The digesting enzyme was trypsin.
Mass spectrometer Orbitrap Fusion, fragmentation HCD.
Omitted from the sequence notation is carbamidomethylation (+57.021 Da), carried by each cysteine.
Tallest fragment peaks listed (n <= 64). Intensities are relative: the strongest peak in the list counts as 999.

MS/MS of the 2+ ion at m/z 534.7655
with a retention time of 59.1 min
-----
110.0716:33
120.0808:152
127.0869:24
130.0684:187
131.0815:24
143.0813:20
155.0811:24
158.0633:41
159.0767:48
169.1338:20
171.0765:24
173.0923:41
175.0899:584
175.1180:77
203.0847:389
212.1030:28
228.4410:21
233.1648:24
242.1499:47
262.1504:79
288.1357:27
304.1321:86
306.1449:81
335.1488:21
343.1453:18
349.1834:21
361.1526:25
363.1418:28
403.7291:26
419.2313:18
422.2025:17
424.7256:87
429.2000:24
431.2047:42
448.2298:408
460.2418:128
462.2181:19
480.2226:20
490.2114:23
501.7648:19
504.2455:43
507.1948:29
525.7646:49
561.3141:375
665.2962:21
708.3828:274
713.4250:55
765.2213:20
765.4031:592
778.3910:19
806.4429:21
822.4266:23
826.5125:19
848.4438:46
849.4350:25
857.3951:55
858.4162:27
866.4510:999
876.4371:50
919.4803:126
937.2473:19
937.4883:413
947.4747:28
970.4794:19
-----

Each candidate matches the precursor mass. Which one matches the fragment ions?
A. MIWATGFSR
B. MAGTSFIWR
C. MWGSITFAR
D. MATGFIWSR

Chosen: D (MATGFIWSR). Matched b and y ions: 4 for A, 6 for B, 2 for C and 11 for D.

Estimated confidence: very strong
Ions assigned: imm. F (120.08) | int. TG-CO (131.08) | int. AT-H2O (155.08) | int. TG (159.08) | int. AT (173.09) | a2 (175.09) | y1 (175.12) | b2 (203.08) | y2 (262.15) | int. TGF-H2O (288.14) | b3 (304.13) | int. TGF (306.14) | b4-H2O (343.15) | b4 (361.15) | int. TGFI (419.23) | y7-H2O^2 (424.73) | y3-NH3 (431.20) | y3 (448.23) | y8-H2O^2 (460.24) | b5-H2O (490.21) | precursor-H2O^2 (525.76) | y4 (561.31) | y5 (708.38) | y6 (765.40) | y7-H2O (848.44) | y7 (866.45) | y8-H2O (919.48) | y8 (937.49)